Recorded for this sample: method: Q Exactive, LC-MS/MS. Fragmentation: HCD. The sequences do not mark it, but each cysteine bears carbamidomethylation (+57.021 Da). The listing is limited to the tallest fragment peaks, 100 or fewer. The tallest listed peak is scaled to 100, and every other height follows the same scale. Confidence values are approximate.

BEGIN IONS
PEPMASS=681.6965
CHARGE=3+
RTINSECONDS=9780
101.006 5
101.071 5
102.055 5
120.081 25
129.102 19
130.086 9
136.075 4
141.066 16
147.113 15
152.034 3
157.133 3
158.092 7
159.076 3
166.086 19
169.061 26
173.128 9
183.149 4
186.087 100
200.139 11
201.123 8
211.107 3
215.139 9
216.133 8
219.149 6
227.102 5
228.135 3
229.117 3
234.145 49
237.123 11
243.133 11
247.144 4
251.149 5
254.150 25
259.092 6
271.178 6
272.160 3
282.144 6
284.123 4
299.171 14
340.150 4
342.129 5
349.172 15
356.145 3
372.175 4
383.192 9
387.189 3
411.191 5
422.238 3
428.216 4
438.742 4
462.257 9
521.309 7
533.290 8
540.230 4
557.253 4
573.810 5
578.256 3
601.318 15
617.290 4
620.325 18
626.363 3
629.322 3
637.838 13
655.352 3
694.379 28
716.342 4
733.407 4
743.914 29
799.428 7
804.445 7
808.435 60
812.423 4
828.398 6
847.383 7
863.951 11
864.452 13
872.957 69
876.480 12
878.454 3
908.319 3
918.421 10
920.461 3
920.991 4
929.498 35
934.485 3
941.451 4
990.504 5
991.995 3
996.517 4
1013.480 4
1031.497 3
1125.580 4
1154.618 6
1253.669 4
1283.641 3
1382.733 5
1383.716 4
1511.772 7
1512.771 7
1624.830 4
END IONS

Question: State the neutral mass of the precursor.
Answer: 2042.068 Da. Working: subtract the proton mass 1.00728 from the m/z, then multiply by 3.

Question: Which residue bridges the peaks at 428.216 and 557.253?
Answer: The observed gap, 129.037, agrees with the residue mass of glutamate (E), 129.043.

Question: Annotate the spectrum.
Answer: 101.071 immonium Q, 102.055 immonium E, 129.102 y1-H2O, 130.086 y1-NH3, 141.066 SA-H2O internal, 147.113 y1, 158.092 a2, 159.076 SA internal, 166.086 y3-H2O++, 169.061 b2-NH3, 173.128 LS-CO internal, 186.087 b2, 200.139 NI-CO internal, 201.123 LS internal, 211.107 EV-H2O internal, 215.139 IE-CO internal, 216.133 y2-H2O, 228.135 NI internal, 229.117 EV internal, 234.145 y2, 243.133 IE internal, 254.150 ALS-H2O internal, 259.092 EE internal, 271.178 a3, 272.160 ALS internal, 282.144 b3-NH3, 299.171 b3, 349.172 y3, 372.175 IEE internal, 387.189 SALD internal, 411.191 b4-NH3, 428.216 b4, 462.257 y4, 533.290 y5, 540.230 b5-NH3, 557.253 b5, 573.810 y11++, 620.325 y6, 629.322 y12-NH3++, 637.838 y12++, 694.379 y13++, 733.407 y7, 743.914 y14++, 799.428 y15-H2O++, 804.445 y8, 808.435 y15++, 863.951 y16-H2O++, 864.452 y16-H2O++ isotope, 872.957 y16++, 920.991 y17-NH3++, 929.498 y17++, 990.504 y10

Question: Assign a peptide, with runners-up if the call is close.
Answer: ANIEEVLQRGEALSALDSK (prob. 99%)